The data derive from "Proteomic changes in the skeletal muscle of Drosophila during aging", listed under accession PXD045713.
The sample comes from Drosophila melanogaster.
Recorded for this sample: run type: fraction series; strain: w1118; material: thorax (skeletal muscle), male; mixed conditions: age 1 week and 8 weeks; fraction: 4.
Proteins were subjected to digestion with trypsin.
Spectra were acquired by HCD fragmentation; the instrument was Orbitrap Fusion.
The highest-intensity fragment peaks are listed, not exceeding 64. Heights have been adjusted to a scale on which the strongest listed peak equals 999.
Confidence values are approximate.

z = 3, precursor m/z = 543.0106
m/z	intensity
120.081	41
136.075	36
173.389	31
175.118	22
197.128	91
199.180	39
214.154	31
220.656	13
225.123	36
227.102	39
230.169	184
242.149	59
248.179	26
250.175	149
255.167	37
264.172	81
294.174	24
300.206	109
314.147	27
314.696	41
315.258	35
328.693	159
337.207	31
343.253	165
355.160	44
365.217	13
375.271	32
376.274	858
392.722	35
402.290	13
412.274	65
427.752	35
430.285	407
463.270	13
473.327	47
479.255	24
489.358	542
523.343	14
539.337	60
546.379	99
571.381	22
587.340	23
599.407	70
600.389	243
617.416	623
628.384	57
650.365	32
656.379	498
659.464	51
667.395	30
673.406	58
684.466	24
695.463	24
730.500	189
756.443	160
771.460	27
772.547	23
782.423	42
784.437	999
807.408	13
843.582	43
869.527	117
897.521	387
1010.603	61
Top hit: [TMT6plex]-LSPEQLIQIK[TMT6plex] (99%)
PTMs: a TMT 6/10/11-plex tag on the N-terminus and a TMT 6/10/11-plex tag on K10
Molecular formula: C69[13C]8H133N15[15N]2O20
Monoisotopic mass: 1626.0122 Da
Cleavages seen: 8 of 9
Protein match: Probable prefoldin subunit 5 (Pfdn5, Q9VCZ8)
Position in protein: 19-28
Taxon: Drosophila melanogaster
Annotated peaks:
mz,ion
214.154,internal QL-CO
227.102,internal PE
230.169,intact tag
242.149,internal QL
315.258,a1
343.253,b1
355.160,internal PEQ
376.274,y1
402.290,a2
412.274,b2-H2O
430.285,b2
489.358,y2
599.407,y3-H2O
600.389,y3-NH3
617.416,y3
628.384,a4
656.379,b4
730.500,y4
756.443,a5
784.437,b5
843.582,y5
869.527,a6
897.521,b6
1010.603,b7